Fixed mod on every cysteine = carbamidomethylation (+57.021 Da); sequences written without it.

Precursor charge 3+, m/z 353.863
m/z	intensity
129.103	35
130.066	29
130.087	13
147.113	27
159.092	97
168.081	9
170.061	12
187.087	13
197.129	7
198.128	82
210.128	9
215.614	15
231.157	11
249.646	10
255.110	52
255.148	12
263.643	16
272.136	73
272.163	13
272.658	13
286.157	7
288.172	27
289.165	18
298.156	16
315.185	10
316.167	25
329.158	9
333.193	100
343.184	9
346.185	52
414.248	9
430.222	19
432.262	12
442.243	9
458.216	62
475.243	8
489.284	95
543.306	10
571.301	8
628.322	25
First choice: DRWLGVWK (almost certain)
PTMs: none
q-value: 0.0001
Source protein: Testicular spindle-associated protein SHCBP1L (Shcbp1l, Q3TTP0)
Protein positions: 141-148
Protein's organism: Mus musculus
Ion assignments:
129.103 → y1-H2O+
130.087 → y1-NH3+
147.113 → y1+
159.092 → imm W
255.110 → b2-NH3+
272.136 → b2+
286.157 → b4++
315.185 → y2-H2O+
316.167 → y2-NH3+
333.193 → y2+
430.222 → a3+
432.262 → y3+
458.216 → b3+
489.284 → y4+
543.306 → a4+
571.301 → b4+
628.322 → b5+

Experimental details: Sample species: Mus musculus. Sample conditions: material: chromatoid body from testis; genotype: control (Smg6 floxed, Ngn3-Cre negative); extract: DDX4 immunoprecipitation (chromatoid body isolation). The digest was prepared with trypsin. Instrument and fragmentation method: LTQ Orbitrap Elite, HCD.